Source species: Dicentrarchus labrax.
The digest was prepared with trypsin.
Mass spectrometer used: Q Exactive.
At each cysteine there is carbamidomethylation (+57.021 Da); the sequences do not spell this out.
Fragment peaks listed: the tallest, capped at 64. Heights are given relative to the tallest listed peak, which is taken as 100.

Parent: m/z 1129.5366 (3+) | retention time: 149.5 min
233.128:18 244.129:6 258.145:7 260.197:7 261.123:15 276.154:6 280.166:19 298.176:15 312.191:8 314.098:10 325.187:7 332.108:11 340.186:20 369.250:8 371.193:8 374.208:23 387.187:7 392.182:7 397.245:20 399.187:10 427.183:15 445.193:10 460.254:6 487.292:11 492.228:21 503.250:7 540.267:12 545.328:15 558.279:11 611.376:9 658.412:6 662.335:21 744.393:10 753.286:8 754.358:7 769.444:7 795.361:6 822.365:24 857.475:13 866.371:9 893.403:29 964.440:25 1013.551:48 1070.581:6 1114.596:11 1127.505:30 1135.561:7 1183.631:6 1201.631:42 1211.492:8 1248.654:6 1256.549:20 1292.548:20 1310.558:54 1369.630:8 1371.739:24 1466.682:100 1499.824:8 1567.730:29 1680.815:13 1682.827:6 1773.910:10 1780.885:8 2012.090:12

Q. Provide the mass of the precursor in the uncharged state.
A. 3385.588 Da, calculated as (m/z − 1.00728) × 3.

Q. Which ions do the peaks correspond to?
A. y2 +EK 276.154 | y4 +SE 492.228 | y6 +GL 662.335 | y7 +C 822.365 | y8 +A 893.403 | y9 +A 964.440 | y10 +Y 1127.505 | y11 +E 1256.549 | y12 +L 1369.630 | y13 +P 1466.682 | y14 +T 1567.730 | y15 +L 1680.815 | b3 +EDS 332.108 | b4 +I 445.193 | b5 +L 558.279 | b10 1211.492 | b11 +V 1310.558 | y2-H2O 258.145 | y3-H2O 387.187 | b3-H2O 314.098 | b4-H2O 427.183 | b5-H2O 540.267 | b11-H2O 1292.548 | internal-VPT-H2O 280.166 | internal-VPT 298.176 | internal-LTP 312.191 | internal-PLE 340.186 | internal-VPTV 397.245 | internal-PLEY 503.250 | internal-PTVVLT 611.376

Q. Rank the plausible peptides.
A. {"EDSILCDYTNVPTVVLTPLEYAACGLSEEK": 0.99}
Another precursor seems to contribute: DIYPYLIQELKPTLSELGISTPEELGIDKL [z=3] - y2 260.197 | b3 392.182 | y5 545.328 | y6 658.412 | y9 1013.551 | y10 1114.596 | b9 1135.561 | y11 1201.631 | b10 1248.654 | y13 1371.739 | y19 2012.090